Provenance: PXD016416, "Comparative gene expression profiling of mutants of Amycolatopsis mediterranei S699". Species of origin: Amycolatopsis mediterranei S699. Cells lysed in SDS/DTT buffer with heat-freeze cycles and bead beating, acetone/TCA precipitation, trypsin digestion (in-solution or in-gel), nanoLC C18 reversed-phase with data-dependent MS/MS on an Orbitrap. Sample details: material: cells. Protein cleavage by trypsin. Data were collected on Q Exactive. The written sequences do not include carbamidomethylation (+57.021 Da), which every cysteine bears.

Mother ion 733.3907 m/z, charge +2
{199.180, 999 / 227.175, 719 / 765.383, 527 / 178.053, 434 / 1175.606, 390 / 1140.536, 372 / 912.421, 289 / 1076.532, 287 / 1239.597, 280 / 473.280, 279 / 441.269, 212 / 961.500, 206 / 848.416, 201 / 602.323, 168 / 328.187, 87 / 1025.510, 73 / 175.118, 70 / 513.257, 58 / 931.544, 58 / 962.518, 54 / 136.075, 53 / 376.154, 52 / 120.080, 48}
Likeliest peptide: LIVDLM[Oxidation]YEGGIAR
ID confidence: near certain
PTMs: oxidation on M6; Molecular formula: C65H108N16O20S; Intensity explained: 83%; Cleavages seen: 8 of 12; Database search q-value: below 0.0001; Species: Amycolatopsis mediterranei; Order taken from the database: G9-A12
What each peak is:
  136.075 Imm-Y
  175.118 y1
  199.180 a2
  227.175 b2
  328.187 int(IVD)
  376.154 int(DLM[Oxidation])
  441.269 b4
  473.280 y5
  513.257 y9(2+)
  602.323 y6
  765.383 y7
  912.421 y8
  1025.510 y9
  1076.532 y10-CH4SO
  1140.536 y10
  1175.606 y11-CH4SO
  1239.597 y11